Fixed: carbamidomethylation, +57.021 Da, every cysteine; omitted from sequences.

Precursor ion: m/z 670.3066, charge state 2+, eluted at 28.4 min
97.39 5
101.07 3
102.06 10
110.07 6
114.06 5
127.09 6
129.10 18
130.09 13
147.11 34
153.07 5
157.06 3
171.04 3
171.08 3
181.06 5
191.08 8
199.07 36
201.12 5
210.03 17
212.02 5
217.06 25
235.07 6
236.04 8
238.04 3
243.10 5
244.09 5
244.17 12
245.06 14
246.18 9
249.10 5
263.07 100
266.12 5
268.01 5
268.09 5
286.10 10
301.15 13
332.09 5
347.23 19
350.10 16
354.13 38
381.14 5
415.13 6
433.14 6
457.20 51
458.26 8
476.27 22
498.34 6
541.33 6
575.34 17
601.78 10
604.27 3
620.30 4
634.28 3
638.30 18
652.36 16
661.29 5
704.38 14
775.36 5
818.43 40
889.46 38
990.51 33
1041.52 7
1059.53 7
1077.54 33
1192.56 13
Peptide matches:
1) M(+15.99)DSTANEVETVK (confident)
Mods: oxidation on M1
Calculated mass: 1338.5973 Da
Precursor error: +1.0 ppm
Explained intensity: 64%
Protein match: Protein disulfide-isomerase (PLOB_00012322, A0ABN8QYD3)
Position in protein: 427-438
Assigned peaks: 102.06 -> imm. E | 129.10 -> y1-H2O | 130.09 -> y1-NH3 | 147.11 -> y1 | 199.07 -> b2-CH4SO | 201.12 -> internal TV | 235.07 -> a2 | 244.09 -> internal NE | 245.06 -> b2-H2O | 246.18 -> y2 | 263.07 -> b2 | 286.10 -> b3-CH4SO | 332.09 -> b3-H2O | 347.23 -> y3 | 350.10 -> b3 | 433.14 -> b4-H2O | 458.26 -> y4-H2O | 476.27 -> y4 | 575.34 -> y5 | 638.30 -> precursor-CH4SO++ | 661.29 -> precursor-H2O++ | 704.38 -> y6 | 818.43 -> y7 | 889.46 -> y8 | 990.51 -> y9 | 1059.53 -> y10-H2O | 1077.54 -> y10 | 1192.56 -> y11

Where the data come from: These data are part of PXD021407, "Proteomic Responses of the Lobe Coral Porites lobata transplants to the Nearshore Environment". The sample under study is from Porites lobata. The sample: material: coral fragment; extract: host S9 post-mitochondrial protein fraction, tryptic digest. Digestion protease: trypsin. The spectra come from Q Exactive, and fragmentation was by HCD.